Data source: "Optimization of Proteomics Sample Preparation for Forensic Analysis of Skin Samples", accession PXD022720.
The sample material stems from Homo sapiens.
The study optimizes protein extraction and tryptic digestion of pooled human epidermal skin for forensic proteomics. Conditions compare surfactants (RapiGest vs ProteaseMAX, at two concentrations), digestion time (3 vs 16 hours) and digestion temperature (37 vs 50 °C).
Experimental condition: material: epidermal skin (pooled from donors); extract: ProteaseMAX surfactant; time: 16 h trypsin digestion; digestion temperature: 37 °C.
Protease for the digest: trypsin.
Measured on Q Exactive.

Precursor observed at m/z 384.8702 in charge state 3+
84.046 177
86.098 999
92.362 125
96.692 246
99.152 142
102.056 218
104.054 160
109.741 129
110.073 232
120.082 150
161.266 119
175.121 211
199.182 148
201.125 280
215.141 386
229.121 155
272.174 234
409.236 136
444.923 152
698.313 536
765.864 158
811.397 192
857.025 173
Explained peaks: y1 = 175.121, y2 = 272.174, y3 = 409.236, y5 = 698.313, y6 = 811.397, b2 = 229.121, a2 = 201.125, E-H2O immonium = 84.046, L/I immonium = 86.098, E immonium = 102.056, H immonium = 110.073
ID: VEILC[+57.0215]EHPR
Match confidence: 99%
Elemental formula: C49H81N15O15S | Calculated monoisotopic mass: 1151.5757 Da | Matched intensity: 62% | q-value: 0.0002 | Taxon: Homo sapiens | Measured neutral mass: 1151.589 Da